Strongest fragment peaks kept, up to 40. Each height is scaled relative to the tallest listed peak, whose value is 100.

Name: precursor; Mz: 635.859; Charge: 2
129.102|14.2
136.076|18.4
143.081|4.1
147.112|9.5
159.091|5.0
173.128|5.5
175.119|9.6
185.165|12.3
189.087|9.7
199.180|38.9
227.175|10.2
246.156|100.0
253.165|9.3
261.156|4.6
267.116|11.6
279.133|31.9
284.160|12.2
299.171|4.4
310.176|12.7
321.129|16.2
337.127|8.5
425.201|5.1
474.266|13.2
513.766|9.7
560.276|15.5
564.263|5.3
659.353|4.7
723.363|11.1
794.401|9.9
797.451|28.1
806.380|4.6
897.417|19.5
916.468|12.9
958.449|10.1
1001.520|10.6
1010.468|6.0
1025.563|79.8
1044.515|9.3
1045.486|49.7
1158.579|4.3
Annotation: y1 +R (175.119), y2 +A (246.156), y4 +ID (474.266), y9 (1001.520), b7 (797.451), b9 +ID (1025.563), b2-NH3 (253.165)
ID: IRVEIADIDAR, probability 90%
Explained intensity: 38%
Backbone bonds with an ion: 4 of 10
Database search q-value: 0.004
Measured neutral mass: 1269.703 Da
Order not fixed by the main ion series: I1-R2, V3-D7, I8-D9

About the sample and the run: Cleavage enzyme: trypsin. The peptide ions were fragmented by HCD; the mass spectrometer was Q Exactive.